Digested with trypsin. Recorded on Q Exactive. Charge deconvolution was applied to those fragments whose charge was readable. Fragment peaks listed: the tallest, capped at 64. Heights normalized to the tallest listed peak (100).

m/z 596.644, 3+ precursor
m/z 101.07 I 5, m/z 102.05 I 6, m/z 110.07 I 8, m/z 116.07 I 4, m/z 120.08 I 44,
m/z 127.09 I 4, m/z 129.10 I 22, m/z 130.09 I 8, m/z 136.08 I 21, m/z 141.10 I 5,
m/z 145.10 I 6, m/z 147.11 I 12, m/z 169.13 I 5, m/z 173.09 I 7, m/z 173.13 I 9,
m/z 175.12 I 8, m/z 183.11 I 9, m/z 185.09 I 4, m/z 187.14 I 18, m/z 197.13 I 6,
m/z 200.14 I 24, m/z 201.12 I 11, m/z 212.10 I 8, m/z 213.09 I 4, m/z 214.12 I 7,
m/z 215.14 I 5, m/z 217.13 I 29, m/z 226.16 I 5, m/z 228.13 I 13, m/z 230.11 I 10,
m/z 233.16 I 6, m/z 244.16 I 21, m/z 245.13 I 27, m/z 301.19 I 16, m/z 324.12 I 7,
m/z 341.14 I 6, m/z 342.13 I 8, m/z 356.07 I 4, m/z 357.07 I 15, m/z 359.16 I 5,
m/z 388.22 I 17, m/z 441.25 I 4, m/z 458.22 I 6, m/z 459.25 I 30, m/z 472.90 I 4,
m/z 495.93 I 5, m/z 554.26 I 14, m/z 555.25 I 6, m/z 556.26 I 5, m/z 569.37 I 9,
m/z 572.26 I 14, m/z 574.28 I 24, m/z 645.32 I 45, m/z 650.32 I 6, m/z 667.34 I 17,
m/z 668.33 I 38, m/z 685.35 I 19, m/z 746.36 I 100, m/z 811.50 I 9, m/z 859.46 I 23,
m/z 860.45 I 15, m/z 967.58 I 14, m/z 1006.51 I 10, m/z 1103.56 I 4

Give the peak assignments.
147.11  y1 +K
244.16  y2 +P
301.19  y3 +G
388.22  y4 +S
459.25  y5 +A
574.28  y6 +D
645.32  y7 +A
746.36  y8 +T
859.46  y9 +I
1006.51  y10 +F
1103.56  y11 +P
230.11  b2 +QT
359.16  b3 +E
458.22  b4 +V
572.26  b5 +N
685.35  b6 +L
129.10  y1-H2O
130.09  y1-NH3
226.16  y2-H2O
441.25  y5-H2O
556.26  y6-H2O
212.10  b2-H2O
213.09  b2-NH3
341.14  b3-H2O
342.13  b3-NH3
554.26  b5-H2O
555.25  b5-NH3
667.34  b6-H2O
668.33  b6-NH3
101.07  a1
145.10  TA-CO internal
173.09  TA internal
187.14  IT-CO internal
197.13  IT-H2O internal
200.14  NL-CO internal
214.12  VN internal
215.14  IT internal
217.13  PF-CO internal
228.13  NL internal
245.13  PF internal
102.05  imm(E)
120.08  imm(F)

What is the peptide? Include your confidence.
QTEVNLPFITADASGPK [high, 99%]

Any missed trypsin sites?
No missed sites.

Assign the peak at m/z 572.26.
You are looking at b5 at m/z 572.26, which corresponds to the first 5 residues (QTEVN), charge 1+.